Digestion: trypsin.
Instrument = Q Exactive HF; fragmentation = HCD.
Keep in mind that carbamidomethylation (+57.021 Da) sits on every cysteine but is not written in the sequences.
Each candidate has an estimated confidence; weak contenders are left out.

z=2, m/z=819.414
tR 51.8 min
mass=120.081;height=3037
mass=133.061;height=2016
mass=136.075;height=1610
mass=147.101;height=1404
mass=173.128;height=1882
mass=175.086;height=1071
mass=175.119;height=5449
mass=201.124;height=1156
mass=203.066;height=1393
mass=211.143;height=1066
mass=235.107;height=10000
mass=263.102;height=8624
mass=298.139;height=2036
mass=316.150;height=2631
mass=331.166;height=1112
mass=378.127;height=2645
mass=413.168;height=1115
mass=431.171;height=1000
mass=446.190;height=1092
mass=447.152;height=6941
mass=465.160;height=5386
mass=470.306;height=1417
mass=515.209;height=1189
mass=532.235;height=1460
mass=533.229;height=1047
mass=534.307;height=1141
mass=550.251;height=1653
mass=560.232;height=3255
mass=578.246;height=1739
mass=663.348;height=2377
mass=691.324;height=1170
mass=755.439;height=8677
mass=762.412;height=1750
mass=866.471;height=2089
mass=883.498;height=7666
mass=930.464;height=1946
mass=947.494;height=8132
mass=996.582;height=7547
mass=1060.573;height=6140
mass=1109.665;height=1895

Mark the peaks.
175.12: y_1, 534.31: y_4, 663.35: y_5, 762.41: y_6, 947.49: y_8, 1060.57: y_9, 263.10: b_2, 378.13: b_3, 465.16: b_4, 578.25: b_5, 691.32: b_6, 470.31: y_4-CH4SO, 755.44: y_7-CH4SO, 883.50: y_8-CH4SO, 930.46: y_8-NH3, 996.58: y_9-CH4SO, 1109.67: y_10-CH4SO, 447.15: b_4-H2O, 560.23: b_5-H2O, 235.11: a_2, 550.25: a_5, 173.13: internal SL-CO, 201.12: internal SL, 203.07: internal DS, 298.14: internal DSL-H2O, 316.15: internal DSL, 120.08: F immonium

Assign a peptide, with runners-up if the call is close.
DFDSLLQGVEM(ox)IVR
Confidence in the match: confident, 99%
Other possibilities: none